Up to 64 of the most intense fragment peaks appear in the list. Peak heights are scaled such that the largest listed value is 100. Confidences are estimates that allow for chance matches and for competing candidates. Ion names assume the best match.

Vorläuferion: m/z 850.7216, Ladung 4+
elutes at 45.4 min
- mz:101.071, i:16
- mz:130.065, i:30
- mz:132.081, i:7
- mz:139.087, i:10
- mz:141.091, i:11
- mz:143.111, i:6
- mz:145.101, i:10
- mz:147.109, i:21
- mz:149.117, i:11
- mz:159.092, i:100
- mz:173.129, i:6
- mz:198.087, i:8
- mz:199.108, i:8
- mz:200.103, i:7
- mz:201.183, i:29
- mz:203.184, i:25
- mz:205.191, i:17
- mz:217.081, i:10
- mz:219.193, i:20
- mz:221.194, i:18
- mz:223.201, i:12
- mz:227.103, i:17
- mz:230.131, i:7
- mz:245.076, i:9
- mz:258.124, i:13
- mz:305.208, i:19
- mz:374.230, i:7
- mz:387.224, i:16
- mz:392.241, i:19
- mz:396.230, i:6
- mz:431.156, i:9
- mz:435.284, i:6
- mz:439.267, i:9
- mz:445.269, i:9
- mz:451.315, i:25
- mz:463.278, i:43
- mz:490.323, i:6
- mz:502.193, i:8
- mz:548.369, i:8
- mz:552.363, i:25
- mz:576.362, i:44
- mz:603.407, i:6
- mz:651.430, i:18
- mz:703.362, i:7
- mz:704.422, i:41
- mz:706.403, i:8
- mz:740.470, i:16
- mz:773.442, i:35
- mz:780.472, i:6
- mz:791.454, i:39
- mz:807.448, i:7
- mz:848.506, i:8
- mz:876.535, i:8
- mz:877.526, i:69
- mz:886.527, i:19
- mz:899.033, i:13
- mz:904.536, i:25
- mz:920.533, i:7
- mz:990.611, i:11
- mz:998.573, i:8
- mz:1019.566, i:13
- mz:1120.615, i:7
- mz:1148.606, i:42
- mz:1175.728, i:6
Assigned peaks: immonium Q 101.071, immonium W 159.092, internal PE-CO 199.108, internal AQ 200.103, internal TD 217.081, internal PE 227.103, internal WA 258.124, b1 392.241, a2 435.284, y5++ 439.267, b2-H2O 445.269, y1 451.315, b2 463.278, a3 548.369, y2 552.363, b3 576.362, internal GK(itraq8)L 603.407, y3 651.430, b4 704.422, internal TDGK(itraq8) 706.403, y8++ 740.470, b5-H2O 773.442, y4 780.472, b5 791.454, y10++ 848.506, y5 877.526, b6-H2O 886.527, y11++ 899.033, b6 904.536, y6 990.611, y13++ 998.573
Proposed peptides:
#1 (itraq8)-SALQSINEWAAQTTDGK(itraq8)LPEVTK(itraq8) - 99%
PTMs: an iTRAQ 8-plex tag on the N-terminus, an iTRAQ 8-plex tag on K17 and an iTRAQ 8-plex tag on K23
Precursor mass error: -7.1 ppm
Matched intensity: 62%
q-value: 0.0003
Precursor neutral mass: 3398.857 Da
Order taken from the database: N7-A10, A11-Q12, T14-D15, G16-K17

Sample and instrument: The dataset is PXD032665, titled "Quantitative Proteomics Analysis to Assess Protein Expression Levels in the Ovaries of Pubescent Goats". Species of origin: Capra hircus. Recorded for this sample: strain: Anhui white goat; material: ovary; itraq mix: prepubertal and pubertal ovaries. Enzyme used for proteolysis: trypsin. Measurements were performed with Q Exactive HF as the instrument.